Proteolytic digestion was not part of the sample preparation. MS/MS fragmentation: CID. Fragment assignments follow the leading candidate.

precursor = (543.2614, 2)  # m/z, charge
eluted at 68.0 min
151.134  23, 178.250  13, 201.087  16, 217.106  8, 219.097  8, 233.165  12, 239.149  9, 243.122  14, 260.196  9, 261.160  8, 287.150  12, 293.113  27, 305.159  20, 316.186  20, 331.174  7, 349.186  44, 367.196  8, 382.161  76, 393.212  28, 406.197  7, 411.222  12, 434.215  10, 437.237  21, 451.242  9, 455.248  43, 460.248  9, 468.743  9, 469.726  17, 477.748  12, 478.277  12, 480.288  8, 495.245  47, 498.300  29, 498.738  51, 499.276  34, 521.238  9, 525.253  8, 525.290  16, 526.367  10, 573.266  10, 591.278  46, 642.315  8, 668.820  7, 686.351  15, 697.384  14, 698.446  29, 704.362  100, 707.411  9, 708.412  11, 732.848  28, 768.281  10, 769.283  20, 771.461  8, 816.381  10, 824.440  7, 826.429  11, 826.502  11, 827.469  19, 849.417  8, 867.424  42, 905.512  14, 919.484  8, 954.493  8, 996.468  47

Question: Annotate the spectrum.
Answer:
* 201.09 = y2-18
* 219.10 = y2
* 382.16 = y3
* 406.20 = internal-IYE
* 495.25 = y4
* 573.27 = b6-18
* 591.28 = b6
* 642.32 = y5
* 686.35 = b7-18
* 704.36 = b7
* 849.42 = b8-18
* 867.42 = b8
* 996.47 = b9

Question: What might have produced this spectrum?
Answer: TLDGGFIYEA (very strong)

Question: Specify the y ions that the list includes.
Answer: y2, y3, y4 and y5.

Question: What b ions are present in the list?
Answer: b6, b7, b8 and b9.

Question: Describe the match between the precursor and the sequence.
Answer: Against the calculated m/z of 543.2611, the error is +0.5 ppm.